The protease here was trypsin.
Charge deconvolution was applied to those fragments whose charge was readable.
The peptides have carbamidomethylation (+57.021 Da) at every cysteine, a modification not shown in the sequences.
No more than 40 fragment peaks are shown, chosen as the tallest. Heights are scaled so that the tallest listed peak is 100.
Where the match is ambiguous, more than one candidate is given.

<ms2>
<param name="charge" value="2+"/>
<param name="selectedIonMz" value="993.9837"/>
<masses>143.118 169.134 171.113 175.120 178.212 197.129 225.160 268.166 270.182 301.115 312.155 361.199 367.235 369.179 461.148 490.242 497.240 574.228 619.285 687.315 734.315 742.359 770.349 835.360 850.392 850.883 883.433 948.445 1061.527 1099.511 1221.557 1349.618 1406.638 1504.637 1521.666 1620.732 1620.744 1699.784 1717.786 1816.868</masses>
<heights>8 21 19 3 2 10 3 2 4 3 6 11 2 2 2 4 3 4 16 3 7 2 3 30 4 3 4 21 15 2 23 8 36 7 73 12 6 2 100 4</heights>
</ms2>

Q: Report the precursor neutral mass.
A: Neutral mass = 2 × (m/z − 1.00728) = 1985.953 Da.

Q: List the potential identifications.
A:
1. AVVPVN[+0.9840]GQCLITDEEWR	secure, 99%

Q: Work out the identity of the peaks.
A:
* 175.120 = y1
* 361.199 = y2
* 490.242 = y3
* 619.285 = y4
* 734.315 = y5
* 835.360 = y6
* 948.445 = y7
* 1061.527 = y8
* 1221.557 = y9
* 1349.618 = y10
* 1406.638 = y11
* 1521.666 = y12
* 1620.732 = y13
* 1717.786 = y14
* 1816.868 = y15
* 171.113 = b2
* 270.182 = b3
* 367.235 = b4
* 1504.637 = y12-NH3
* 1699.784 = y14-H2O
* 850.392 = y14-H2O++
* 850.883 = y14-NH3++
* 143.118 = a2
* 169.134 = VP-CO internal
* 197.129 = VP internal
* 301.115 = N[+0.9840]GQ internal
* 312.155 = PVN[+0.9840] internal
* 369.179 = PVN[+0.9840]G internal
* 461.148 = N[+0.9840]GQC internal
* 497.240 = PVN[+0.9840]GQ internal

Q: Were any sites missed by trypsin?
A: No missed sites.

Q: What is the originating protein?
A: Protein held out wings isoform X3 (LOC118269879, A0A9R0EL10, Spodoptera frugiperda), residues 204 to 220 (shared; other genes: 1).

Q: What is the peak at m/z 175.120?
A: m/z 175.120 corresponds to y1, i.e. the last residue (R), charge 1+.